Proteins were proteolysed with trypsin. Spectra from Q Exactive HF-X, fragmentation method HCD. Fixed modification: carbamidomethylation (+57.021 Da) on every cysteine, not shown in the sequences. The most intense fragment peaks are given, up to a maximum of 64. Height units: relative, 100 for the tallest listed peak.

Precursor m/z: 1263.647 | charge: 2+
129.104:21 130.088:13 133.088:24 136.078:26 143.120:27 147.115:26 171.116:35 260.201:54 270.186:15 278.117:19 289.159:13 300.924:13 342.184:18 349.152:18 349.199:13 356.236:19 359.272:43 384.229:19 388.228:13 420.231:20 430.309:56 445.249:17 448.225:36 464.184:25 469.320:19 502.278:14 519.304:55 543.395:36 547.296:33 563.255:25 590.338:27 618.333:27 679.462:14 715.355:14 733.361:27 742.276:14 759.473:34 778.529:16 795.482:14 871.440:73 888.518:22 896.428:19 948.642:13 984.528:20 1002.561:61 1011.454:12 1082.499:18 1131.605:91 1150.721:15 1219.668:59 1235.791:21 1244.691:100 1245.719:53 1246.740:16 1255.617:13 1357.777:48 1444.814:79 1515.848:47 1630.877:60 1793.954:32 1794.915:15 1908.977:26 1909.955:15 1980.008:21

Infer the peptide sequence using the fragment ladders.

With a charge of 2+, the precursor at m/z 1263.647 amounts to 2525.279 Da as a neutral molecule.

In the y series, reading runs from the C-terminus and begins at water plus a proton (19.018):
y1 147.115: +128.097 = K
y2 260.201: +113.086 = L/I
y3 359.272: +99.071 = V
y4 430.309: +71.037 = A
y5 543.395: +113.086 = L/I
y7 759.473: +216.078 = a gap that may be D + T, or E + S (this step gives no order)
y8 888.518: +129.045 = E
y9 1002.561: +114.043 = N
y10 1131.605: +129.044 = E
y11 1244.691: +113.086 = L/I
y12 1357.777: +113.086 = L/I
y13 1444.814: +87.037 = S
y14 1515.848: +71.034 = A
y15 1630.877: +115.029 = D
y16 1793.954: +163.077 = Y
y17 1908.977: +115.023 = D
y18 1980.008: +71.031 = A
From: last y ion; to: whole peptide (MH+); difference: 546.28 = a gap, not read here

b series, reading in from the N-terminus, initial value a proton (1.007):
b2 171.116: +170.109 = a gap that may be A + V, or G + L/I (this step gives no order)
b3 270.186: +99.070 = V
b ion 384.229: +114.043 = perhaps N, or G + G
b ion 547.296: +163.067 = Y
b ion 618.333: +71.037 = A
b ion 733.361: +115.028 = D
b ion 896.428: +163.067 = Y
b ion 1011.454: +115.026 = D
b ion 1082.499: +71.045 = A

Result: [170.109 Da]V[114.043 Da]YADYDASLLENE[216.078 Da]LAVLK, incomplete where a mass is shown. I and L are not distinguished.

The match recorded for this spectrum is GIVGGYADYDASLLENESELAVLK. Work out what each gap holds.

The gap of 170.109 is GI, calculated 170.106.
The gap of 114.043 is GG, calculated 114.043.
The gap of 216.078 is SE, calculated 216.075.
Whole peptide: calculated 2525.254 Da, measured 2525.279.

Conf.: 90%
Fragment matches: y(1)-H2O at 129.10 | y(1)-NH3 at 130.09 | imm(Y) at 136.08 | a(2) at 143.12 | y(1) at 147.12 | b(2) at 171.12 | y(2) at 260.20 | b(3) at 270.19 | int. GGY at 278.12 | a(5) at 356.24 | y(3) at 359.27 | b(5) at 384.23 | y(4) at 430.31 | y(5) at 543.40 | b(6) at 547.30 | a(7) at 590.34 | b(7) at 618.33 | b(8)-H2O at 715.36 | b(8) at 733.36 | y(7) at 759.47 | y(8) at 888.52 | b(9) at 896.43 | y(9) at 1002.56 | b(10) at 1011.45 | b(11) at 1082.50 | y(10) at 1131.61 | y(11) at 1244.69 | y(12) at 1357.78 | y(13) at 1444.81 | y(14) at 1515.85 | y(15) at 1630.88 | y(16) at 1793.95 | y(17) at 1908.98 | y(18) at 1980.01